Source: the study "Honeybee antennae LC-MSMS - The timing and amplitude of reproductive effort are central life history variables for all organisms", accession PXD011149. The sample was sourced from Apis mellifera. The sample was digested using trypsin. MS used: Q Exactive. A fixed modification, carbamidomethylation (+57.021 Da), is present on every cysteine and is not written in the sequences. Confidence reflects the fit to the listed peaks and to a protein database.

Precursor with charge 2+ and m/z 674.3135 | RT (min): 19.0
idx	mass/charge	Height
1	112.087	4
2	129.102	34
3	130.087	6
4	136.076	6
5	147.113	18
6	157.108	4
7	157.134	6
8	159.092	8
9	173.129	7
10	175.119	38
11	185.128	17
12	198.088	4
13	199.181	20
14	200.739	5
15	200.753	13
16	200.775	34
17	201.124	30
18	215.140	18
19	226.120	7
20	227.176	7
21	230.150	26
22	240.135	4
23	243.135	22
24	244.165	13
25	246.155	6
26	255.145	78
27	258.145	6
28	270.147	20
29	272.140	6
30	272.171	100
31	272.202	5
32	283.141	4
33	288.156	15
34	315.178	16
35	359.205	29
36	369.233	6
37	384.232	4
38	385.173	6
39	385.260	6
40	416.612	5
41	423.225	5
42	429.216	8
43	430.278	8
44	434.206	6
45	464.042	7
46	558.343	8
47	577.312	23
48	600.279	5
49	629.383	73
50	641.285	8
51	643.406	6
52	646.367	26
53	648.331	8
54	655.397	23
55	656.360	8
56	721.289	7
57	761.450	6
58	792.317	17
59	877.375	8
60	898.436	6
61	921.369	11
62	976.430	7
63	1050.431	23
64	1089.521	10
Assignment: IALEEASCDPSR (confidence 0.99)
Elemental formula: C54H90N16O22S | Calculated mass: 1346.6136 Da | Precursor error: -0.9 ppm | Explained intensity: 16% | Bonds covered: 7 of 11 | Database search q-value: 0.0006 | Source protein: Nuclear pore protein (410343, A0A7M7R4M1) | Taxon: Apis mellifera | Stretches of unproven order: I1-A2, S7-D9, P10-S11
Annotation: 112.087 -> R-NH3 immonium | 157.108 -> y1-H2O | 157.134 -> a2 | 175.119 -> y1 | 185.128 -> b2 | 359.205 -> y3 | 721.289 -> y6 | 792.317 -> y7 | 921.369 -> y8 | 1050.431 -> y9